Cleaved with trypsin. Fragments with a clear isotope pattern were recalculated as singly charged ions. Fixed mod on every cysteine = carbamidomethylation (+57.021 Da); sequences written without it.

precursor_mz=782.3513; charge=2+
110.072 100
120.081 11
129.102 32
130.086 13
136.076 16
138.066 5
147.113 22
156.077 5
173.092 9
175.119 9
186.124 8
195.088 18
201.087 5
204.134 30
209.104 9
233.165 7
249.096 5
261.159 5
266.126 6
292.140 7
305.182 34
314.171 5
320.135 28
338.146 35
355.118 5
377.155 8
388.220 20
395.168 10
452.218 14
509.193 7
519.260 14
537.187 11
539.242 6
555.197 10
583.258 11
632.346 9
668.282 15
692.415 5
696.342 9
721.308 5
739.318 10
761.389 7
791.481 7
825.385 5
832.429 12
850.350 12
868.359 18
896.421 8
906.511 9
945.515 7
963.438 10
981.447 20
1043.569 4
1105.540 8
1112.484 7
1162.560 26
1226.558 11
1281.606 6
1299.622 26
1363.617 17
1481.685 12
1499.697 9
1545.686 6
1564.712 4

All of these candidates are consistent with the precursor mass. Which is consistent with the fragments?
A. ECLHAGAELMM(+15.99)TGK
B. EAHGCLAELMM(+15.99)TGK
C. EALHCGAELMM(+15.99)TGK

Option B: EAHGCLAELMM(+15.99)TGK. How many b and y ions does each candidate match? 13 for A, 19 for B and 16 for C.

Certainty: 98%
Fragment assignments:
- 147.113: y1
- 204.134: y2
- 305.182: y3
- 452.218: y4
- 583.258: y5
- 696.342: y6
- 825.385: y7
- 896.421: y8
- 1226.558: y11
- 1363.617: y12
- 201.087: b2
- 338.146: b3
- 395.168: b4
- 555.197: b5
- 668.282: b6
- 739.318: b7
- 868.359: b8
- 981.447: b9
- 1112.484: b10
- 129.102: y1-H2O
- 130.086: y1-NH3
- 186.124: y2-H2O
- 388.220: y4-CH4SO
- 519.260: y5-CH4SO
- 632.346: y6-CH4SO
- 761.389: y7-CH4SO
- 832.429: y8-CH4SO
- 1105.540: y10-CH4SO
- 1162.560: y11-CH4SO
- 1299.622: y12-CH4SO
- 320.135: b3-H2O
- 377.155: b4-H2O
- 537.187: b5-H2O
- 721.308: b7-H2O
- 850.350: b8-H2O
- 963.438: b9-H2O
- 173.092: a2
- 195.088: HG internal
- 209.104: AH internal
- 266.126: AHG internal
- 314.171: LAE internal
- 355.118: HGC internal
- 110.072: immonium H